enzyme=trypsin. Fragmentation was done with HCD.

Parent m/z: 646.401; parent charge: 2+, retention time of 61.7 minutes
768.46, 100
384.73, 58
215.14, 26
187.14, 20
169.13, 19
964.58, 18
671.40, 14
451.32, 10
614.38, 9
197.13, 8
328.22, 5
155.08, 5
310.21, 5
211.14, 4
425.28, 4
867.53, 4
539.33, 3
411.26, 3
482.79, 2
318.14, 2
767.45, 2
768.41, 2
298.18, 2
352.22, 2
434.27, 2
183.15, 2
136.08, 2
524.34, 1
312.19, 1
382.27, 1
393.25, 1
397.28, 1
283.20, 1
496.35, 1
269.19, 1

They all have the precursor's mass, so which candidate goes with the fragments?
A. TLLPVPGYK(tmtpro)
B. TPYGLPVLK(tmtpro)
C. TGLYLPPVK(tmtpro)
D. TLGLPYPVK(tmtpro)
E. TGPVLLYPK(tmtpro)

A, sequence TLLPVPGYK(tmtpro).

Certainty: confident, 99%
Fragment matches: 768.46 is y(4); 384.73 is y(4)^2+; 215.14 is b(2); 187.14 is a(2); 964.58 is y(6); 671.40 is y(3); 451.32 is y(1); 614.38 is y(2); 197.13 is b(2)-18; 328.22 is b(3); 155.08 is internal PG; 310.21 is b(3)-18; 211.14 is internal LP; 425.28 is b(4); 867.53 is y(5); 539.33 is y(7)^2+; 482.79 is y(6)^2+; 318.14 is internal PGY; 434.27 is y(5)^2+; 183.15 is internal LP-28; 136.08 is imm Y; 524.34 is b(5); 397.28 is a(4); 496.35 is a(5)